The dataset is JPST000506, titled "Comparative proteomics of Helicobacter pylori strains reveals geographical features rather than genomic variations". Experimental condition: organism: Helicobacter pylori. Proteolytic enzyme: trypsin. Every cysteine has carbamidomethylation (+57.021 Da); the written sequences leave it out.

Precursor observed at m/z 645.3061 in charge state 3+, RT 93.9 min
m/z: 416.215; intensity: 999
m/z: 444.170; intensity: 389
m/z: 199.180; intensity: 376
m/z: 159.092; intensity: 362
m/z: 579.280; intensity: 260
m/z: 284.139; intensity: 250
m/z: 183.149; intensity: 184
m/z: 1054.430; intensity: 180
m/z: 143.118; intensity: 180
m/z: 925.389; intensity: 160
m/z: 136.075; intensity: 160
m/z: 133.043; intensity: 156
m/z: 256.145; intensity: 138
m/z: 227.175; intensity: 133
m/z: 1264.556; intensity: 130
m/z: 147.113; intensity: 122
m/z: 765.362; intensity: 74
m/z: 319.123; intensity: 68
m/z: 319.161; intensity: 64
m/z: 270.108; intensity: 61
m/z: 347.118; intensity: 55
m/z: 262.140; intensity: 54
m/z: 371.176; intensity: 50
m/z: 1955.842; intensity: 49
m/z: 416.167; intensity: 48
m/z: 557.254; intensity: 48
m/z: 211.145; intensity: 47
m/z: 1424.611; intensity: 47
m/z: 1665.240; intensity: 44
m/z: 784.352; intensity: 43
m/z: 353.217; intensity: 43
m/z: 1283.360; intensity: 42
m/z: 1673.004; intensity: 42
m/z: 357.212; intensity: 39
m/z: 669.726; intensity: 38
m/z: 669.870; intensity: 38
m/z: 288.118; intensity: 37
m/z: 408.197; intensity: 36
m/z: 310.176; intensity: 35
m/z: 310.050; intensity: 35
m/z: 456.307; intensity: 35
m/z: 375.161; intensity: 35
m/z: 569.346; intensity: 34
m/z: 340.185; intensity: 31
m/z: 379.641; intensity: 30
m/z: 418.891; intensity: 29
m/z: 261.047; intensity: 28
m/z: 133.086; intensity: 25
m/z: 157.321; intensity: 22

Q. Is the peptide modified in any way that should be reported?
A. No, none.

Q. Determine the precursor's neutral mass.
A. 1932.896 Da, from (m/z − 1.00728) × 3.

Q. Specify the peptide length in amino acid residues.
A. Peptide length = 15 residues.

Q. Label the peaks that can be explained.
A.
133.043  C(cam) immonium
136.075  Y immonium
147.113  y1
159.092  W immonium
183.149  int(LP-28)
199.180  a2
211.145  int(LP)
227.175  b2
256.145  int(PW-28)
262.140  y2
270.108  int(PGD)
284.139  int(PW)
319.123  int(WC-28)
319.161  y3
340.185  int(PIE)
347.118  int(WC)
371.176  int(CPI)
416.215  y4
444.170  int(PWC)
557.254  int(LPWC)
579.280  y5
765.362  y6
925.389  y7
1054.430  y8
1264.556  y10
1424.611  y11

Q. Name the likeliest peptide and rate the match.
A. ILPWCPIECWYPGDK
Match confidence: very high, 99%

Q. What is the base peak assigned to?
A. The signal at m/z 416.215 is annotated y4: the last 4 residues (PGDK), charge 1+.

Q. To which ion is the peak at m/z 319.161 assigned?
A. m/z 319.161 is due to y3, that is, the last 3 residues (GDK), charge 1+.

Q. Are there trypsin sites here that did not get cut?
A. Missed sites: 0.

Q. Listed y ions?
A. y1, y2, y3, y4, y5, y6, y7, y8, y10 and y11.